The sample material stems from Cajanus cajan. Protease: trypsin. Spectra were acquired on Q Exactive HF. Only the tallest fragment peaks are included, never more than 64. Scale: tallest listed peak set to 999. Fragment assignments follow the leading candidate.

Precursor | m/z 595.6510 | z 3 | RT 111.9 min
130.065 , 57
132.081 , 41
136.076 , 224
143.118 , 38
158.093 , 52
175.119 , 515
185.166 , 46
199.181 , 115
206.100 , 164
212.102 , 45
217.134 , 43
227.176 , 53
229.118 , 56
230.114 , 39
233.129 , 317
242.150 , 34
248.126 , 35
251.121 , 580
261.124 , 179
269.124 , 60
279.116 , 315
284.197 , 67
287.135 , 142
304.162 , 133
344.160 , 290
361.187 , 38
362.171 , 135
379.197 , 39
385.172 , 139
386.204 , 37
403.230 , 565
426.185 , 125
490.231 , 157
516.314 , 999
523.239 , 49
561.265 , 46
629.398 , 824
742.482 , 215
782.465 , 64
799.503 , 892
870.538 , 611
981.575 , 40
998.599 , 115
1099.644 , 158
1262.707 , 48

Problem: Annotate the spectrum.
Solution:
  175.119 y1 +R
  304.162 y2 +E
  403.230 y3 +V
  516.314 y4 +L
  629.398 y5 +L
  742.482 y6 +L
  799.503 y7 +G
  870.538 y8 +A
  998.599 y9 +Q
  1099.644 y10 +T
  1262.707 y11 +Y
  279.116 b2 +MF
  426.185 b3 +F
  523.239 b4 +P
  158.093 y1-NH3
  287.135 y2-NH3
  386.204 y3-NH3
  981.575 y9-NH3
  251.121 a2
  199.181 internal LL-CO
  212.102 internal TQ-H2O
  227.176 internal LL
  229.118 internal VE
  230.114 internal TQ
  233.129 internal PY-CO
  242.150 internal AGL
  261.124 internal PY
  284.197 internal GLL
  344.160 internal PYT-H2O
  362.171 internal PYT
  490.231 internal PYTQ
  561.265 internal PYTQA
  136.076 imm Y

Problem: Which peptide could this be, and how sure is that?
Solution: MFFPYTQAGLLLVER
Estimated probability: 0.99

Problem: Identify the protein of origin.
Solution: Glyoxysomal fatty acid beta-oxidation multifunctional protein MFP-a (KK1_004403, A0A151STN8), residues 492 to 506.

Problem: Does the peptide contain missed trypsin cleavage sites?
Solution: Missed cleavages: none.

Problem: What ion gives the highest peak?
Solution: m/z 516.314 is labelled y4, which refers to the last 4 residues (LVER), charge 1+.